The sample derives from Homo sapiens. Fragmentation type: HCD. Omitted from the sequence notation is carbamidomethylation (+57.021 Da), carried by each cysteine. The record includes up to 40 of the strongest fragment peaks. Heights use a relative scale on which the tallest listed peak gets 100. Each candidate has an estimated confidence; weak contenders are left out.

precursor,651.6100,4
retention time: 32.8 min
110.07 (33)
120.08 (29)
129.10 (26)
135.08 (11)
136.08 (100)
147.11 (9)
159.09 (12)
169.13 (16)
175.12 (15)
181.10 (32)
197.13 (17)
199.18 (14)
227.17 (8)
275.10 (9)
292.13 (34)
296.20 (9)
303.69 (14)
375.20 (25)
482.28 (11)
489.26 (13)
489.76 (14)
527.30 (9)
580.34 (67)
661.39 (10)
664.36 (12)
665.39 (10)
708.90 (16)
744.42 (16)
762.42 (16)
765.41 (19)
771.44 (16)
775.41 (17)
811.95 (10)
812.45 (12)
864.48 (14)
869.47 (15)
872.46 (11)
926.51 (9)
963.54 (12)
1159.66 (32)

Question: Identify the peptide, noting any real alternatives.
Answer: YQVLRDPPFASGLPVVVTHSHRK
Assignment confidence: very strong, 99%

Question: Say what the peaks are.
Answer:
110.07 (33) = H immonium
120.08 (29) = F immonium
129.10 (26) = y1-H2O
135.08 (11) = ?
136.08 (100) = Y immonium
147.11 (9) = y1
159.09 (12) = ?
169.13 (16) = int. PV-CO
175.12 (15) = ?
181.10 (32) = ?
197.13 (17) = int. PV
199.18 (14) = ?
227.17 (8) = ?
275.10 (9) = b2-NH3
292.13 (34) = b2
296.20 (9) = int. PVV
303.69 (14) = ?
375.20 (25) = ?
482.28 (11) = y8 2+
489.26 (13) = ?
489.76 (14) = ?
527.30 (9) = y4
580.34 (67) = y10 2+
661.39 (10) = ?
664.36 (12) = y5
665.39 (10) = y12 2+
708.90 (16) = y13 2+
744.42 (16) = y14 2+
762.42 (16) = ?
765.41 (19) = y6
771.44 (16) = y21 3+
775.41 (17) = b6
811.95 (10) = ?
812.45 (12) = ?
864.48 (14) = y7
869.47 (15) = ?
872.46 (11) = b7
926.51 (9) = ?
963.54 (12) = y8
1159.66 (32) = y10

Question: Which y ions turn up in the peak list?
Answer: y1, y4, y5, y6, y7, y8, y10, y12, y13, y14 and y21.

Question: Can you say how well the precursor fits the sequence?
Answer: The computed m/z is 651.6106; the error is therefore -0.9 ppm.